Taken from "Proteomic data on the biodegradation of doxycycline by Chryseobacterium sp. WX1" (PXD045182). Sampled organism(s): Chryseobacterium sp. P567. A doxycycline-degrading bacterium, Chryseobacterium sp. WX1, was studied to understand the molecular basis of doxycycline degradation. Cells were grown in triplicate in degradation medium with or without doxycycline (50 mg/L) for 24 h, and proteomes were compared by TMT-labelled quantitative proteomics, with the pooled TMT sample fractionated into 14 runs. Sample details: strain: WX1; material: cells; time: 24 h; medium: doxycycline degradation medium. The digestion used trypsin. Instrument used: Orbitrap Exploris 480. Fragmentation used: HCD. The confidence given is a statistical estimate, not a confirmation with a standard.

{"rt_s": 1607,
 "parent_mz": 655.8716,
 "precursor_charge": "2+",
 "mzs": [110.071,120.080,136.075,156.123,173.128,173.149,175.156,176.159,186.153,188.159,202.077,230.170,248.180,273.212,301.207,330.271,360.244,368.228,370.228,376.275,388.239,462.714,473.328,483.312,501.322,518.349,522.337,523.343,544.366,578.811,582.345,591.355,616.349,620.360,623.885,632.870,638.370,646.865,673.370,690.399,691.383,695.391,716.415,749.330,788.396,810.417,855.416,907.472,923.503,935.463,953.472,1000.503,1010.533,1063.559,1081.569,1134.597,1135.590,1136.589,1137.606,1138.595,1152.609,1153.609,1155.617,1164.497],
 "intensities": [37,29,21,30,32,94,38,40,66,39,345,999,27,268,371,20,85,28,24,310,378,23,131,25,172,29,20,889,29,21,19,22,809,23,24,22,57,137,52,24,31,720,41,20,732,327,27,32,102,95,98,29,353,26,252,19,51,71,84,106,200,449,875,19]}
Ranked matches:
* [+229.1629]-ASIDGDFK[+229.1629] [0.99]
Chemical formula: C53[13C]8H97N11[15N]2O18 | Error: +0.2 ppm | Share of listed intensity explained: 67% | Cleavages seen: 7 of 7 | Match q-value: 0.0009 | Observed mass: 1309.729 Da | Peptide ends: one end was not made by the enzyme | Residues the ladder does not order: none
Peak assignments:
y1 376.275
y2 523.343
y3 638.370
y4 695.391
y5 810.417
y6 923.503
y7 1010.533
b1 301.207
b2 388.239
b3 501.322
b4 616.349
b5 673.370
b6 788.396
b7 935.463
y3-H2O 620.360
b2-H2O 370.228
b3-H2O 483.312
a1 273.212
a2 360.244
a3 473.328
a7 907.472
prec-H2O^2 646.865
F immonium 120.080
cleaved tag 230.170